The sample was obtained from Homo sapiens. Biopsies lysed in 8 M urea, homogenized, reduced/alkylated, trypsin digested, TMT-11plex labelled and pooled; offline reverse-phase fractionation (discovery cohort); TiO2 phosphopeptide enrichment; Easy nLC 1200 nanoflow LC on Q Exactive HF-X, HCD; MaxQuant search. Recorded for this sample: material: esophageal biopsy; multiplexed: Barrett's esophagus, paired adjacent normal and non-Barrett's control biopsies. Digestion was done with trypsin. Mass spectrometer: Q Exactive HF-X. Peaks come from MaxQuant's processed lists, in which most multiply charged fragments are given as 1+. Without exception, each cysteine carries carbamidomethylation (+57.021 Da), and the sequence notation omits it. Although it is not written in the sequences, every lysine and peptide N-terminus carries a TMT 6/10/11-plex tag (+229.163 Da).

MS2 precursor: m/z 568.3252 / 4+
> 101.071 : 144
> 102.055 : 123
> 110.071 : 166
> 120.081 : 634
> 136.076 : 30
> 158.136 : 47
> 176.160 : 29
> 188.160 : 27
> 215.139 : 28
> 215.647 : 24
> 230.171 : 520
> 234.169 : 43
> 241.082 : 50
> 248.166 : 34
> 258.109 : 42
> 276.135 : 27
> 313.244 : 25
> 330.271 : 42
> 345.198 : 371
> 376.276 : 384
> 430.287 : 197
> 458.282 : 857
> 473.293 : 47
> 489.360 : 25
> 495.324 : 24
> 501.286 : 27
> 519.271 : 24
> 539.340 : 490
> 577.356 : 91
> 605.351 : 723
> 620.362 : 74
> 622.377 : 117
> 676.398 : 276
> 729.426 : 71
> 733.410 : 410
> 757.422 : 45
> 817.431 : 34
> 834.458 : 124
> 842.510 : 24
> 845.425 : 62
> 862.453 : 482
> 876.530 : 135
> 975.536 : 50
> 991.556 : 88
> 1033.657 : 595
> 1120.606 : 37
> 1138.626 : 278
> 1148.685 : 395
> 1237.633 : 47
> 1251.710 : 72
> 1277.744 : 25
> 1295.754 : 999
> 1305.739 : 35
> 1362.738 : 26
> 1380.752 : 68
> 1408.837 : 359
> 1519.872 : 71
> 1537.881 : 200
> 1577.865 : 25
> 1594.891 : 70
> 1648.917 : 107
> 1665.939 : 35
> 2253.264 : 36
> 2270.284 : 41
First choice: DIFQEIFDKHYK
Probability correct: 99%
Molecular formula: C99[13C]12H167N20[15N]3O27; Explained intensity: 87%; Backbone bonds with an ion: 11 of 11; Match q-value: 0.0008; Precursor neutral mass: 2269.272 Da
Peaks accounted for: y(1) +K at 376.276, y(2) +Y at 539.340, y(3) +H at 676.398, y(4) +K at 1033.657, y(5) +D at 1148.685, y(6) +F at 1295.754, y(7) +I at 1408.837, y(8) +E at 1537.881, y(9) +Q at 1665.939, b(1) +D at 345.198, b(2) +I at 458.282, b(3) +F at 605.351, b(4) +Q at 733.410, b(5) +E at 862.453, b(6) +I at 975.536, b(8) +FD at 1237.633, b(9) +K at 1594.891, y(6)-H2O at 1277.744, y(8)-H2O at 1519.872, y(9)-NH3 at 1648.917, b(5)-NH3 at 845.425, b(9)-NH3 at 1577.865, a(2) at 430.287, a(3) at 577.356, a(5) at 834.458, parent at 2270.284, internal QE at 258.109, internal FQ at 276.135, internal DK at 473.293, internal KH at 495.324, internal FDK at 620.362, internal FDKH at 757.422, imm(Q) at 101.071, imm(E) at 102.055, imm(H) at 110.071, imm(F) at 120.081, imm(Y) at 136.076, cleaved tag at 230.171